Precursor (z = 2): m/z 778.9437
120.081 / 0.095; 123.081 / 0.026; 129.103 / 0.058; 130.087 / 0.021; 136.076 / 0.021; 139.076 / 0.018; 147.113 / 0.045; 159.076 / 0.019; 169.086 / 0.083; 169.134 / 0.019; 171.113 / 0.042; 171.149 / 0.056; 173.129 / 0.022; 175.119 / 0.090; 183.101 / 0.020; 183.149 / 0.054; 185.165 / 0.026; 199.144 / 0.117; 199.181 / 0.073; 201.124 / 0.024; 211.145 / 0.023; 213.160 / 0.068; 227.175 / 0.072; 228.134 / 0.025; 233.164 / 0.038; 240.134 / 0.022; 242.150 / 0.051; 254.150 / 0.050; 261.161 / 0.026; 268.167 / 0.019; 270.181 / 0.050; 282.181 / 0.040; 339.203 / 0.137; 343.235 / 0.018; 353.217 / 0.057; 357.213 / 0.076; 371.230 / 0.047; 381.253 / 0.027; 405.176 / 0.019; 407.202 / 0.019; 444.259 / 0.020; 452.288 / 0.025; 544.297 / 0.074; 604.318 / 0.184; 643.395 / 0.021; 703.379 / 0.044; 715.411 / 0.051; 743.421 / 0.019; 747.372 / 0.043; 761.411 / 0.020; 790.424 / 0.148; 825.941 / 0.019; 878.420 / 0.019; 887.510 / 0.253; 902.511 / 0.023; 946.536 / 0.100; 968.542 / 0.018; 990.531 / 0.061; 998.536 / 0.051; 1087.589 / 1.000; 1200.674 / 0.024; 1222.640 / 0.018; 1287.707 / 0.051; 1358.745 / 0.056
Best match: VVASLPSISVPFGGAR - very strong, 99%
Formula: C71H117N19O20
Calculated mass: 1555.8722 Da
Matched intensity: 60%
Backbone bonds with an ion: 8 of 15
Protein match: Zinc finger FYVE domain-containing protein 9 (ZFYVE9, O95405)
Position in protein: 565-580
Neutral mass: 1555.873 Da
Ion assignments: 175.119 y1, 604.318 y6, 790.424 y8, 990.531 y10, 1087.589 y11, 544.297 y11++, 1200.674 y12, 1287.707 y13, 1358.745 y14, 199.144 b2, 270.181 b3, 357.213 b4, 339.203 b4-H2O, 452.288 b5-H2O, 171.149 a2, 159.076 internal-AS, 171.113 internal-VA, 173.129 internal-SL-CO, 183.149 internal-LP-CO, 201.124 internal-SL, 211.145 internal-LP, 371.230 internal-VASL, 120.081 immonium F

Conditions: The specimen is from Homo sapiens. The sample was digested using trypsin. Fragmentation mode: HCD.